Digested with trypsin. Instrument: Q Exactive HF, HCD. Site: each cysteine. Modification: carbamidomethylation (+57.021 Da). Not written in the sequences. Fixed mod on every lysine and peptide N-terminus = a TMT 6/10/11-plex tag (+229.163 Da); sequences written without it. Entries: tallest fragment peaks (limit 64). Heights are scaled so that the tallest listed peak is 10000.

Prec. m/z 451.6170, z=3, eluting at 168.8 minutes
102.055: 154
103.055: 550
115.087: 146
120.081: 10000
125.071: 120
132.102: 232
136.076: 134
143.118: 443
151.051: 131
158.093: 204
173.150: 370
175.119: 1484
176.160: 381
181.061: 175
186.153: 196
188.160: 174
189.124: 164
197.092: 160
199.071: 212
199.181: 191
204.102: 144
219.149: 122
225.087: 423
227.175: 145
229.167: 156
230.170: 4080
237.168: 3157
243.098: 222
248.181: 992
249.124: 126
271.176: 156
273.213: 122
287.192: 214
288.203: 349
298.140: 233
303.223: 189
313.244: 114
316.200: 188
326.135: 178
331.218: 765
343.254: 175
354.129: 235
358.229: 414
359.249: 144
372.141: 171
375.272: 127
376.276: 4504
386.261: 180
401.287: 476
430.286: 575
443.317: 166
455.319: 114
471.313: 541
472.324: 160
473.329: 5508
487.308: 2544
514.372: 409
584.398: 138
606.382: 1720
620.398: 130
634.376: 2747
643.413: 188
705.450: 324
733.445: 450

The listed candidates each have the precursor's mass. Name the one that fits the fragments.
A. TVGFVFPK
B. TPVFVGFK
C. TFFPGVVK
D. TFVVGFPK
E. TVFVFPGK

Option A. Matched b and y ion counts: 9 for A, 2 for B, 2 for C, 6 for D and 3 for E.

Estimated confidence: very strong, 99%
Peak identities: y1 +K = 376.276; y2 +P = 473.329; y2(2+) = 237.168; y3 +F = 620.398; b1 +T = 331.218; b2 +V = 430.286; b3 +G = 487.308; b4 +F = 634.376; b5 +V = 733.445; y1-NH3 = 359.249; y2-H2O = 455.319; a1 = 303.223; a4 = 606.382; a5 = 705.450; imm F = 120.081; cleaved tag = 230.170